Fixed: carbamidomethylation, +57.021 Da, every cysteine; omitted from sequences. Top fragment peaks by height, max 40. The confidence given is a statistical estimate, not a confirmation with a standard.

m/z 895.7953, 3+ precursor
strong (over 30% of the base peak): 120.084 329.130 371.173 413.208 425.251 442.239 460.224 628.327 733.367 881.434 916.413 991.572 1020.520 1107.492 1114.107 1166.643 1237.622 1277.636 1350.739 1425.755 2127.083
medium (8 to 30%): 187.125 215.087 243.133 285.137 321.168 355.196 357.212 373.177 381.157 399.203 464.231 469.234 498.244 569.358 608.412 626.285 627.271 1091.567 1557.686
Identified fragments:
m/z 991.572: y8
m/z 1425.755: y12
m/z 1020.520: y18++
m/z 2127.083: y19 +S
m/z 460.224: b5
m/z 329.130: b4-H2O
m/z 1091.567: b21-H2O++
Leading candidate: MGASLVSIETAAESSFLSYRVEPLK, probability 60%
Precursor neutral mass: 2684.364 Da

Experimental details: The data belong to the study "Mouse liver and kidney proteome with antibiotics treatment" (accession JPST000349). Derived from Mus musculus. The sample: material: liver. Peptides were produced with trypsin as the protease. For these measurements the instrument was TripleTOF 5600.